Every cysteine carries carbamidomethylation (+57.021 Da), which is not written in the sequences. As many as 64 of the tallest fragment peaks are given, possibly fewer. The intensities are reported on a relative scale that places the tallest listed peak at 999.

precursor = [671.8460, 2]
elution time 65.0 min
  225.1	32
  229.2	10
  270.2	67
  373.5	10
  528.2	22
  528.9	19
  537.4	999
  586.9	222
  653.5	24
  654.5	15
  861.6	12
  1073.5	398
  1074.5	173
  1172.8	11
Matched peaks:
373.5	y3
861.6	y7
1073.5	y9
537.4	y9^2+
586.9	y10^2+
270.2	b3
1074.5	y9 13C
Best match: GIVPDTEEEVVR (90%)
Modifications: none
Elemental formula: C57H95N15O22
Precursor mass error: -0.1 ppm
Protein: Elongation factor G (fusA, A0A7V9ZAA2)
Location: 289-300
Taxon: Thermaerobacillus caldiproteolyticus
Neutral mass: 1341.677 Da
Order not fixed by the main ion series: G1-I2, P4-D5, T6-E9, V10-R12

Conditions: Species of origin: Thermaerobacillus caldiproteolyticus. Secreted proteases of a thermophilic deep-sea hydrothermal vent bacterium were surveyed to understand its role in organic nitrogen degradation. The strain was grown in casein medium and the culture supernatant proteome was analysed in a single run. Culture supernatant after 12 h at 55°C in casein medium; proteins precipitated with TCA/acetone, denatured in guanidine-HCl, reduced, alkylated, trypsin digested, ZipTip C18 desalted; LC-MS/MS on LTQ Orbitrap Elite. Recorded for this sample: strain: 1A02591; material: culture supernatant (secretome); medium: casein medium (0.3% casein, 0.2% yeast extract, artificial seawater, pH 7.5); time: 12 h growth at 55°C; extract: TCA/acetone precipitated proteins, trypsin digest; genome: JAEILW000000000. Protein digestion was performed with trypsin. Acquired on LTQ Orbitrap Elite with CID. Fragment masses are of low resolution, good to about 0.5 m/z.